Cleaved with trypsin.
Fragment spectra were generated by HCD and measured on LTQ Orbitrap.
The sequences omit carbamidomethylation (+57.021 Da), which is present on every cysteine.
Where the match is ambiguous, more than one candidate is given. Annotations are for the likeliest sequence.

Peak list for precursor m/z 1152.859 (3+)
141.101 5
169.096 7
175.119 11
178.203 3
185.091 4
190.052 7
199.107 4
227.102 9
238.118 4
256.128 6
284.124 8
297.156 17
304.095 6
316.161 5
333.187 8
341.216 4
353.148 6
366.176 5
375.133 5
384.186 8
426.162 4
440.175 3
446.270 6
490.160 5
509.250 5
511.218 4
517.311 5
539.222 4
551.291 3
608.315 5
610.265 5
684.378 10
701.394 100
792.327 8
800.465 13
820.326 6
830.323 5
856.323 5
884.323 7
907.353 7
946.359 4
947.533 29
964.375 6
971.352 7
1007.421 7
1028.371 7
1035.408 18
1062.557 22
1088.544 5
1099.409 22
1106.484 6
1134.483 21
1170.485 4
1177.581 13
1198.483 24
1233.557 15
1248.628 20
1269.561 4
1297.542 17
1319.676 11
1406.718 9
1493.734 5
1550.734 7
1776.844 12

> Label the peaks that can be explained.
{"175.119": "y1 +R", "333.187": "y3 +GT", "446.270": "y4 +L", "517.311": "y5 +A", "701.394": "y7 +PS", "800.465": "y8 +V", "947.533": "y9 +F", "1062.557": "y10 +D", "1177.581": "y11 +D", "1248.628": "y12 +A", "1319.676": "y13 +A", "1493.734": "y15 +SS", "1550.734": "y16 +G", "1776.844": "y18 +PE", "190.052": "b1 +(+42.01)-M(+15.99)", "304.095": "b2 +N", "375.133": "b3 +A", "490.160": "b4 +D", "884.323": "b8", "971.352": "b9 +S", "1028.371": "b10 +G", "1099.409": "b11 +A", "1198.483": "b12 +V", "1297.542": "b13 +V", "316.161": "y3-NH3", "684.378": "y7-NH3", "426.162": "b4-CH4SO", "820.326": "b8-CH4SO", "907.353": "b9-CH4SO", "964.375": "b10-CH4SO", "1035.408": "b11-CH4SO", "1134.483": "b12-CH4SO", "1233.557": "b13-CH4SO", "856.323": "a8", "1170.485": "a12", "1269.561": "a13", "141.101": "int(PA-CO)", "169.096": "int(PA)", "185.091": "int(SP)", "199.107": "int(PE-CO)", "227.102": "int(PE)", "238.118": "int(PSA-H2O)", "256.128": "int(PSA)", "284.124": "int(PEG)", "297.156": "int(PAQ)", "384.186": "int(PAQS)"}

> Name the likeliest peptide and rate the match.
1. (+42.01)-M(+15.99)NADAEGHSGAVVPAQSPEGSSAADDFVPSALGTR	0.99

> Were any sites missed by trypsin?
Zero.

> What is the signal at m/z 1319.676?
m/z: 1319.676 | Ion: y13 | Description: the last 13 residues (AADDFVPSALGTR), charge 1+

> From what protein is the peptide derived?
EEF1A lysine methyltransferase 2 (Eef1akmt2, Q9D853), residues 1 to 35.